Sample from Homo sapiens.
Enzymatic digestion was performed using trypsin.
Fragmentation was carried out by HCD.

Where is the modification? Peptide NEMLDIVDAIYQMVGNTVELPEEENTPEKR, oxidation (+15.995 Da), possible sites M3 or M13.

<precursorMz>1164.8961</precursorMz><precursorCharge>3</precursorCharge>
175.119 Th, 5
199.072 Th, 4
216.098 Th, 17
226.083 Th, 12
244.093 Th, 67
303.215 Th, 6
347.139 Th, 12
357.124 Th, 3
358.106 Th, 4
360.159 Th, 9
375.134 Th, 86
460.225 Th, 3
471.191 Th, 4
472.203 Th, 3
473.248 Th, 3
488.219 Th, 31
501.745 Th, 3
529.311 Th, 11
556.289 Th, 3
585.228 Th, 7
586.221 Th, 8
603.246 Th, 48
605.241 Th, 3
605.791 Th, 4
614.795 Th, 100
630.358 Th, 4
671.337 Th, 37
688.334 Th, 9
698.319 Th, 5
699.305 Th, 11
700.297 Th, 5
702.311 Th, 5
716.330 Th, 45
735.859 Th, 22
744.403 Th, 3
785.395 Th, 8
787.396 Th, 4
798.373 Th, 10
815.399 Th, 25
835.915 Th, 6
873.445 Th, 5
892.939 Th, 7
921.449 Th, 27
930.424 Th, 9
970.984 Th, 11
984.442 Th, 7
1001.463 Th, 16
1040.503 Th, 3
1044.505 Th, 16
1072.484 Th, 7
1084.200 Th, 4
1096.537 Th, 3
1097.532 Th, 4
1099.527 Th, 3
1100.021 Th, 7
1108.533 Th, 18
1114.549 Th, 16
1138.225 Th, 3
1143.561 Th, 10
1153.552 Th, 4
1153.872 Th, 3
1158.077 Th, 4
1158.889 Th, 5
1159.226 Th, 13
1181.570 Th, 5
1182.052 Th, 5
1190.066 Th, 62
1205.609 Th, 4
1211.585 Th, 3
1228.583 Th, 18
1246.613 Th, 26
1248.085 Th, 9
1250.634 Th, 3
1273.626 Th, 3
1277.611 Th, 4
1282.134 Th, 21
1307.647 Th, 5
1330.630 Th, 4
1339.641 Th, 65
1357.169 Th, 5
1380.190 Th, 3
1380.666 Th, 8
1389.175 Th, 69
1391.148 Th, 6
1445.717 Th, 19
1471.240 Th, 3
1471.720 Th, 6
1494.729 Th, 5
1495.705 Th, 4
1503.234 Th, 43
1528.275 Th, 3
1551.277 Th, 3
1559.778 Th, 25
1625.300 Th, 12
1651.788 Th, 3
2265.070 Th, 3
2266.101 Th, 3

The peptide is NEMLDIVDAIYQM(+15.99)VGNTVELPEEENTPEKR, with the modification on M13. There is a fit between b3 at 375.134, y23++ at 1339.641 and y24++ at 1389.175 and M13, and none between b3 at 375.134, y23++ at 1339.641 and y24++ at 1389.175 and M3.

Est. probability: 0.99
Peaks accounted for: 175.119 is y1, 216.098 is a2, 226.083 is b2-H2O, 244.093 is b2, 303.215 is y2, 347.139 is a3, 357.124 is b3-H2O, 358.106 is b3-NH3, 360.159 is internal-MLD, 375.134 is b3, 460.225 is a4, 471.191 is b4-NH3, 488.219 is b4, 501.745 is y8++, 529.311 is y4, 586.221 is b5-NH3, 603.246 is b5, 605.791 is y10-H2O++, 614.795 is y10++, 630.358 is y5, 671.337 is y11++, 688.334 is a6, 698.319 is b6-H2O, 699.305 is b6-NH3, 716.330 is b6, 735.859 is y12++, 744.403 is y6, 785.395 is y13++, 798.373 is b7-NH3, 815.399 is b7, 835.915 is y14++, 873.445 is y7, 892.939 is y15++, 921.449 is y16++, 930.424 is b8, 970.984 is y17++, 984.442 is b9-NH3, 1001.463 is b9, 1044.505 is y18++, 1096.537 is b10-H2O, 1099.527 is y19-H2O++, 1100.021 is y19-NH3++, 1108.533 is y19++, 1114.549 is b10, 1143.561 is prec-CH4SO+++, 1158.889 is prec-H2O+++, 1159.226 is prec-NH3+++, 1190.066 is y20++, 1228.583 is y10, 1246.613 is y21++, 1277.611 is b11, 1282.134 is y22++, 1307.647 is y23-CH4SO++, 1330.630 is y23-H2O++, 1339.641 is y23++, 1357.169 is y24-CH4SO++, 1380.666 is y24-NH3++, 1389.175 is y24++, 1445.717 is y25++, 1503.234 is y26++, 1559.778 is y27++, 1625.300 is y28++, 1651.788 is b14, 2265.070 is b20